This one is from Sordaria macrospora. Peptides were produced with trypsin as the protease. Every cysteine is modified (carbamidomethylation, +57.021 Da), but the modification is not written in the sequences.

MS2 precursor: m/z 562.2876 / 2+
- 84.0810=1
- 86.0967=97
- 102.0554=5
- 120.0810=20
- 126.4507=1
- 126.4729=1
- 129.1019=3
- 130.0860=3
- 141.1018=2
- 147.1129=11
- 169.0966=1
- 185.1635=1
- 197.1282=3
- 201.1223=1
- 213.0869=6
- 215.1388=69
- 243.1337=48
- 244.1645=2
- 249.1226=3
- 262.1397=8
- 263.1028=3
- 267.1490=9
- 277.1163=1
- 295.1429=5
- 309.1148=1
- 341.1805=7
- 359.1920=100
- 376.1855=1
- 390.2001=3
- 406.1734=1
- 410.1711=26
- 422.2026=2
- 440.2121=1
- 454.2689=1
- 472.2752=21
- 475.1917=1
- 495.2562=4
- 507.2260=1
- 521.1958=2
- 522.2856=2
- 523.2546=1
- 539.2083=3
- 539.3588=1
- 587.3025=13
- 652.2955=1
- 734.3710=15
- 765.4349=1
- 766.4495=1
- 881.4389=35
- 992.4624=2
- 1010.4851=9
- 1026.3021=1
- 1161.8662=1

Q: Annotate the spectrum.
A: 147.1129 (y1 +K), 262.1397 (y2 +D), 359.1920 (y3 +P), 472.2752 (y4 +I), 587.3025 (y5 +D), 734.3710 (y6 +F), 881.4389 (y7 +F), 1010.4851 (y8 +E), 243.1337 (b2 +IE), 390.2001 (b3 +F), 652.2955 (b5 +FD), 129.1019 (y1-H2O), 130.0860 (y1-NH3), 341.1805 (y3-H2O), 454.2689 (y4-H2O), 992.4624 (y8-H2O), 215.1388 (a2), 213.0869 (PD internal), 249.1226 (EF-CO internal), 263.1028 (FD internal), 267.1490 (FF-CO internal), 277.1163 (EF internal), 295.1429 (FF internal), 376.1855 (FDI internal), 410.1711 (FFD internal), 523.2546 (FFDI internal), 84.0810 (Imm-K-NH3), 86.0967 (Imm-L/I), 102.0554 (Imm-E), 120.0810 (Imm-F)

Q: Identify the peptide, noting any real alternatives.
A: IEFFDIPDK (0.99)

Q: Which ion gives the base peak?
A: The peak at m/z 359.1920 is y3: the last 3 residues (PDK), charge 1+.